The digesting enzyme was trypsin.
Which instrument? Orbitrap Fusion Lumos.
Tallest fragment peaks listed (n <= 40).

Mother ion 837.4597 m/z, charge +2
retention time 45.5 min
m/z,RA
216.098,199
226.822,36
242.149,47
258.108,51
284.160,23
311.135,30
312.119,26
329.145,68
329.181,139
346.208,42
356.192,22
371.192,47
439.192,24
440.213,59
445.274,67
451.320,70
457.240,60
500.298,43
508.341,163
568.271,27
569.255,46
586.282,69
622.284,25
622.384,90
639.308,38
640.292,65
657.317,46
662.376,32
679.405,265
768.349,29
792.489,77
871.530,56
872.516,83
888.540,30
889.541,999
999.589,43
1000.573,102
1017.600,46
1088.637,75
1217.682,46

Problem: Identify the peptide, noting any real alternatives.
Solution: TNLQEAQPLGNGK(tmtpro), probability 99%

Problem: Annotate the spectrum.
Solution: 216.10 = b2 | 242.15 = internal-LQ | 258.11 = internal-QE | 311.14 = internal-QEA-H2O | 329.15 = internal-QEA | 329.18 = b3 | 356.19 = internal-NLQ | 371.19 = internal-LQE | 440.21 = b4-NH3 | 445.27 = y6++ | 451.32 = y1 | 457.24 = b4 | 508.34 = y2 | 568.27 = b5-H2O | 569.26 = b5-NH3 | 586.28 = b5 | 622.38 = y3 | 639.31 = b6-H2O | 640.29 = b6-NH3 | 657.32 = b6 | 662.38 = y4-NH3 | 679.41 = y4 | 768.35 = b7-NH3 | 792.49 = y5 | 872.52 = y6-NH3 | 889.54 = y6 | 1000.57 = y7-NH3 | 1017.60 = y7 | 1088.64 = y8 | 1217.68 = y9

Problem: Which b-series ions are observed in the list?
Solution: b2, b3, b4, b5 and b6.

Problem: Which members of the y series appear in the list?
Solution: y1, y2, y3, y4, y5, y6, y7, y8 and y9.